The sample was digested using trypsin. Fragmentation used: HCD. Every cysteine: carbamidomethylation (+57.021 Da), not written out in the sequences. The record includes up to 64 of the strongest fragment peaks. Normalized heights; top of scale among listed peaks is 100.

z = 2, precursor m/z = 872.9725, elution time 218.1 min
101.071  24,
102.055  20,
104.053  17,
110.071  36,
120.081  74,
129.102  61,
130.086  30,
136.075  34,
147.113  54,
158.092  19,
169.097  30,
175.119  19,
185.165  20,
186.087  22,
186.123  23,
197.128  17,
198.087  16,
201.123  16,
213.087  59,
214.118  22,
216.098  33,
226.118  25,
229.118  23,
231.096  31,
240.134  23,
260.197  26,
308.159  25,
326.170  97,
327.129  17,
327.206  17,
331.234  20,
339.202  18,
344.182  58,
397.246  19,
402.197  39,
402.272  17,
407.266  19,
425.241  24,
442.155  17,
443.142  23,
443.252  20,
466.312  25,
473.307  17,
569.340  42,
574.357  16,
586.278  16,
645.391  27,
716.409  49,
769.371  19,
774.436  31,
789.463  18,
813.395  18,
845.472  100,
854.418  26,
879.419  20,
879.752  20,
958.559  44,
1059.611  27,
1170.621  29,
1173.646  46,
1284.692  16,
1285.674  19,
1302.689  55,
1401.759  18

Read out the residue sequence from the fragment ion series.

For the precursor at m/z 872.9725 in charge state 2+, the neutral mass is 1743.930 Da.

y ladder as read from the C-terminus, with water plus a proton (19.018) as the base:
y1 147.113: +128.095 = K
y2 260.197: +113.084 = L/I
y3 331.234: +71.037 = A
y4 402.272: +71.038 = A
y5 473.307: +71.035 = A
y6 574.357: +101.050 = T
y7 645.391: +71.034 = A
y8 774.436: +129.045 = E
y9 845.472: +71.036 = A
y10 958.559: +113.087 = L/I
y11 1059.611: +101.052 = T
y12 1173.646: +114.035 = N
y13 1302.689: +129.043 = E
y14 1401.759: +99.070 = V
Beyond the last y ion, up to the whole peptide (MH+): 343.18 = unidentified residues

Reading the b ions from the N-terminus, with a proton (1.007) as the start:
b2 231.096: +230.089 = possibly E + T (order not shown)
b3 344.182: +113.086 = L/I
b4 443.252: +99.070 = V

What the steps support is [gap 230.089]LVENTLAEATAAALK; they leave the rest open. Mass does not tell L from I, so L stands for either.

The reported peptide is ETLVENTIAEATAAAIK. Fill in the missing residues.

Gap 230.089 -> ET (230.090)
Peptide mass: 1743.925 Da (calculated).

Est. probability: 0.99
Interpreted peaks: y1 = 147.113, y2 = 260.197, y3 = 331.234, y4 = 402.272, y5 = 473.307, y6 = 574.357, y7 = 645.391, y8 = 774.436, y9 = 845.472, y10 = 958.559, y11 = 1059.611, y12 = 1173.646, y13 = 1302.689, y14 = 1401.759, b2 = 231.096, b3 = 344.182, b4 = 443.252, y1-H2O = 129.102, y1-NH3 = 130.086, y13-NH3 = 1285.674, b2-H2O = 213.087, b3-H2O = 326.170, b4-H2O = 425.241, b7-H2O = 769.371, a1 = 102.055, internal NT-H2O = 198.087, internal VE-CO = 201.123, internal AAA = 214.118, internal NT = 216.098, internal VE = 229.118